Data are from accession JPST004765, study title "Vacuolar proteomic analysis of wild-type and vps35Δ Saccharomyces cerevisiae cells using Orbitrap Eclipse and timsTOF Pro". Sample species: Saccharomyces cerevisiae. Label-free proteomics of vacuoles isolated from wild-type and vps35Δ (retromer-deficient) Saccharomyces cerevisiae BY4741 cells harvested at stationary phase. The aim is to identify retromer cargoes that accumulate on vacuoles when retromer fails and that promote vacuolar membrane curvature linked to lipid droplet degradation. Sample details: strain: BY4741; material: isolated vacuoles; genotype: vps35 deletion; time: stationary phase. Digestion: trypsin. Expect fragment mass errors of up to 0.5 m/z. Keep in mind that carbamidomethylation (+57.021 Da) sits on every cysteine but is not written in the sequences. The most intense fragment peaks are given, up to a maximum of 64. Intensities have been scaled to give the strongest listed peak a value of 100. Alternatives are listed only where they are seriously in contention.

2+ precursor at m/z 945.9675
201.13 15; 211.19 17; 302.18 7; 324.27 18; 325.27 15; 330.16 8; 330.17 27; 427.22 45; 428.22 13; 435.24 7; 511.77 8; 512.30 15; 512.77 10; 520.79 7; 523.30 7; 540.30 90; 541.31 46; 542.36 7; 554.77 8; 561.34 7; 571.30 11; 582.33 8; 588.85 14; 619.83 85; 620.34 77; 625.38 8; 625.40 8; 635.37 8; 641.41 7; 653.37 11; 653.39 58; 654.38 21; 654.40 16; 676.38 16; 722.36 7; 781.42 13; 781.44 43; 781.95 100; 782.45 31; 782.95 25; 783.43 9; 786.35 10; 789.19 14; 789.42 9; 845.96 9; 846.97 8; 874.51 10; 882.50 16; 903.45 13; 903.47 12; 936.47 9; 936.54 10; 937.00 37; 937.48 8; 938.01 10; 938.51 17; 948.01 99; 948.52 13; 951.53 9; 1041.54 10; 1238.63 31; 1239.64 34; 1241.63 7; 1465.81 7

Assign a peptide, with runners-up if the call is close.
(+42.01)-SAEPLLPTHNGSQGGEVR 99%

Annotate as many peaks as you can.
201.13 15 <b2>; 211.19 17 <none>; 302.18 7 <a3>; 324.27 18 <none>; 325.27 15 <none>; 330.16 8 <none>; 330.17 27 <b3>; 427.22 45 <b4>; 428.22 13 <b4 M+1>; 435.24 7 <none>; 511.77 8 <y10-H2O++>; 512.30 15 <a5>; 512.77 10 <none>; 520.79 7 <y10++>; 523.30 7 <b5-NH3>; 540.30 90 <b5>; 541.31 46 <none>; 542.36 7 <none>; 554.77 8 <none>; 561.34 7 <none>; 571.30 11 <y11++ or b11-H2O++>; 582.33 8 <none>; 588.85 14 <none>; 619.83 85 <y12++>; 620.34 77 <none>; 625.38 8 <a6>; 625.40 8 <none>; 635.37 8 <b6-H2O>; 641.41 7 <none>; 653.37 11 <none>; 653.39 58 <b6>; 654.38 21 <b6 M+1>; 654.40 16 <none>; 676.38 16 <y13++>; 722.36 7 <a7>; 781.42 13 <none>; 781.44 43 <y15++>; 781.95 100 <none>; 782.45 31 <none>; 782.95 25 <none>; 783.43 9 <none>; 786.35 10 <none>; 789.19 14 <none>; 789.42 9 <y8>; 845.96 9 <y16++>; 846.97 8 <none>; 874.51 10 <none>; 882.50 16 <none>; 903.45 13 <y9>; 903.47 12 <none>; 936.47 9 <none>; 936.54 10 <none>; 937.00 37 <precursor-H2O++>; 937.48 8 <none>; 938.01 10 <none>; 938.51 17 <none>; 948.01 99 <none>; 948.52 13 <none>; 951.53 9 <none>; 1041.54 10 <none>; 1238.63 31 <y12>; 1239.64 34 <none>; 1241.63 7 <none>; 1465.81 7 <none>

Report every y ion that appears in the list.
y8, y9, y10, y12, y13, y15 and y16.